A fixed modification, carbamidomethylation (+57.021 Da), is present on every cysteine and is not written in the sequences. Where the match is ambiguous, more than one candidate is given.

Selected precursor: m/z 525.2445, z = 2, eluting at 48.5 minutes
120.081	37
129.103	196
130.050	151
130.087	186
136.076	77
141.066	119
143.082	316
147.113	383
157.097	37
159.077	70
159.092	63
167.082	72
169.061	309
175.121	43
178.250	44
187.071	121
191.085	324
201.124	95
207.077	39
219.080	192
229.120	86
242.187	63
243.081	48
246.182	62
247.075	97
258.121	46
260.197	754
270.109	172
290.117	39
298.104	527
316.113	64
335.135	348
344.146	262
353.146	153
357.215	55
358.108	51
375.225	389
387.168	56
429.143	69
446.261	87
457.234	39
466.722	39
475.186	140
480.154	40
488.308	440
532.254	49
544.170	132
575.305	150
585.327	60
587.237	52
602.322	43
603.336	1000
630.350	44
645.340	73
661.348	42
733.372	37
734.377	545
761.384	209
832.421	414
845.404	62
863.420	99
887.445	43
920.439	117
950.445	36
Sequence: EGEMDLDLK (99%)
Elemental formula: C43H72N10O18S | Monoisotopic mass: 1048.4747 Da | Mass error: -0.2 ppm | Share of listed intensity explained: 62% | Measured neutral mass: 1048.474 Da | Order not fixed by the main ion series: none
What each peak is:
- 129.103: y1-18
- 130.087: y1-17
- 147.113: y1
- 159.077: a2
- 169.061: b2-18
- 187.071: b2
- 201.124: int DL-28
- 229.120: int DL
- 242.187: y2-18
- 247.075: int MD
- 260.197: y2
- 298.104: b3-18
- 316.113: b3
- 344.146: int DLD
- 357.215: y3-18
- 375.225: y3
- 429.143: b4-18
- 475.186: int MDLD
- 488.308: y4
- 544.170: b5-18
- 585.327: y5-18
- 603.336: y5
- 734.377: y6
- 845.404: y7-18
- 863.420: y7
- 920.439: y8
Likely also present: SMAWEAEVK [z=2] - b2 219.080, y2 246.182, b3 290.117, y4 446.261, y5 575.305, y6 761.384, y7 832.421

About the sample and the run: Species sampled: Moorella thermoacetica ATCC 39073. The sample: strain: ATCC 39073. Proteolysis was carried out with trypsin. Mass spectrometer: Orbitrap Fusion Lumos. Fragmentation method: HCD.